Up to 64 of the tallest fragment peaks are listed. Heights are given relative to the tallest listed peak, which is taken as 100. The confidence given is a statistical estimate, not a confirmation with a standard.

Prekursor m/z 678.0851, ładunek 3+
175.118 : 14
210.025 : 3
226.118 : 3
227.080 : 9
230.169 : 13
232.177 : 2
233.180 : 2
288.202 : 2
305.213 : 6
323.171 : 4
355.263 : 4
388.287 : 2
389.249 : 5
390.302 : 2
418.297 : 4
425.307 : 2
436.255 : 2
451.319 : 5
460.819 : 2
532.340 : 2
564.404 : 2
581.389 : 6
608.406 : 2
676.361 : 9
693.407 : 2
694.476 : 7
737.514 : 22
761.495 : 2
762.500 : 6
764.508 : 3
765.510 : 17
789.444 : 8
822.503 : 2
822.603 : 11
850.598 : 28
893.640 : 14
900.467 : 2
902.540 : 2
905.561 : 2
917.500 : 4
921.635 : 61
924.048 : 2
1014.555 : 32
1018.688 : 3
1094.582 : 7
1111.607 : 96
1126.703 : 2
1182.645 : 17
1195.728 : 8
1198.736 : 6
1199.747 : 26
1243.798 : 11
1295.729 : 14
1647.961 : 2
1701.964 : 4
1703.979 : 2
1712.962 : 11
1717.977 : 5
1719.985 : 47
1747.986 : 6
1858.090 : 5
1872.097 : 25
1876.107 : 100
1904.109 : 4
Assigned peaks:
1111.61  y(10)
921.64  b(3)
1014.56  y(9)
850.60  b(2)
737.51  b(1)
1182.65  y(11)
1295.73  y(12)
175.12  y(1)
893.64  a(3)
1243.80  b(6)
822.60  a(2)
676.36  y(6)
789.44  y(7)
1094.58  y(10)-NH3
305.21  cleaved tag
389.25  y(3)
323.17  internal PPQ
917.50  y(8)
226.12  internal PQ
1018.69  b(4)
436.26  internal PPQI
288.20  y(2)
822.50  b(10)(2+)
Ranked matches:
1) [+304.2071]-K[+304.2071]LAPPQISAETLR [99%]
Theoretical neutral mass: 2031.2338 Da; Explained intensity: 51%; Bonds covered: 10 of 12; Measured neutral mass: 2031.233 Da; Specificity: one end was not made by the enzyme; Stretches of unproven order: S8-E10

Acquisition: Digestion: trypsin. What were the spectra measured on? Orbitrap Exploris 480. Note that fragments of known charge are reported as if singly charged.